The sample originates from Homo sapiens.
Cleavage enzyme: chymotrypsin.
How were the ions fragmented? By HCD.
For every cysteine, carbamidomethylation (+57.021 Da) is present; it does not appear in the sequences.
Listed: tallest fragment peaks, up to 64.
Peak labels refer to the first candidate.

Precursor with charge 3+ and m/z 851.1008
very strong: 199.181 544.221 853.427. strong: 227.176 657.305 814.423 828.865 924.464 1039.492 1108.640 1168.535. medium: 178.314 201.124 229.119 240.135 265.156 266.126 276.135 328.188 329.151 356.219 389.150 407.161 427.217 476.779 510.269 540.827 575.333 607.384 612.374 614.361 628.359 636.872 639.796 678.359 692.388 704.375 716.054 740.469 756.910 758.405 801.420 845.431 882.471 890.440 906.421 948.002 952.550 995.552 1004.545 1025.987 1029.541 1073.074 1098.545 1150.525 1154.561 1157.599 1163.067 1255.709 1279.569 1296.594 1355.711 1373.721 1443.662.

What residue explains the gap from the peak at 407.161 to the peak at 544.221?
Spacing 137.060 -> histidine (H), residue mass 137.059.

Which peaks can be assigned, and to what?
199.18 → a2+
227.18 → b2+
266.13 → internal HQ
276.14 → internal FQ
356.22 → b3+
389.15 → y3-H2O+
407.16 → y3+
427.22 → y7++
476.78 → b8++
544.22 → y4+
575.33 → internal PVIHQ
612.37 → b5+
628.36 → b11++
639.80 → y11-H2O++
657.31 → y5+
692.39 → b12++
704.38 → internal PVIHQE
740.47 → b6+
756.91 → b13++
814.42 → b14++
845.43 → precursor-NH3+++
853.43 → y7+
906.42 → y16++
924.46 → y8+
948.00 → b17++
952.55 → b8+
1004.55 → b18++
1025.99 → y18-NH3++
1039.49 → y9+
1073.07 → b19++
1098.55 → y19++
1108.64 → b10+
1150.53 → y10-H2O+
1154.56 → y20-NH3++
1163.07 → y20++
1168.54 → y10+
1255.71 → b11+
1279.57 → y11-NH3+
1296.59 → y11+
1443.66 → y12+

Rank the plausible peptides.
ILEKQKPDGVFQEDAPVIHQEM
Chance of being right: 0.99

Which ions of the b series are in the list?
b2, b3, b5, b6, b8, b10, b11, b12, b13, b14, b17, b18 and b19.

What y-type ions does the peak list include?
y3, y4, y5, y7, y8, y9, y10, y11, y12, y16, y19 and y20.